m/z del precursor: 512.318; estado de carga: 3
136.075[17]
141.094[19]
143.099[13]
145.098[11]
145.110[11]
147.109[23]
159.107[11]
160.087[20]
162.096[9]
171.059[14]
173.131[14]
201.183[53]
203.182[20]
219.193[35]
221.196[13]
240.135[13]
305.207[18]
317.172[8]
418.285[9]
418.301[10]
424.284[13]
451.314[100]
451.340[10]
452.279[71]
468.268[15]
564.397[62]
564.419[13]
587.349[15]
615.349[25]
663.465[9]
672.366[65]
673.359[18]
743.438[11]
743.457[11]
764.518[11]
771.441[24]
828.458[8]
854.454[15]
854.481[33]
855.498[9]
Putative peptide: (+304.21)-FYGVTVLK(+304.21)
Match confidence: secure, 99%
Modified residues: an iTRAQ 8-plex tag on the N-terminus and an iTRAQ 8-plex tag on K8
Chemical formula: C60[13C]14H119N15[15N]2O17
Calculated monoisotopic mass: 1533.9380 Da
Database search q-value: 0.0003
Source protein: Prolyl 3-hydroxylase 1 (P3h1, Q3V1T4)
Position in protein: 516-523
Organism: Mus musculus
Precursor neutral mass: 1533.932 Da
Stretches of unproven order: none
Fragment matches: y1 at 451.314; y2 at 564.397; y3 at 663.465; y4 at 764.518; b1 at 452.279; b2 at 615.349; b3 at 672.366; b4 at 771.441; b5-H2O at 854.481; a1 at 424.284; a2 at 587.349; a4 at 743.438; immonium Y at 136.075

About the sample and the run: The sample was sourced from Mus musculus. The sample: material: cultured fibroblast cells; time: 24 h treatment; medium: DMEM with 10% fetal bovine serum; mixed in run: normal NIH-3T3 and Ras-transformed NIH-3T3 cells treated with vehicle (DMSO), geldanamycin, PU-H71 or pochoxime A. The enzyme used for digestion was trypsin. Instrument: TripleTOF 5600.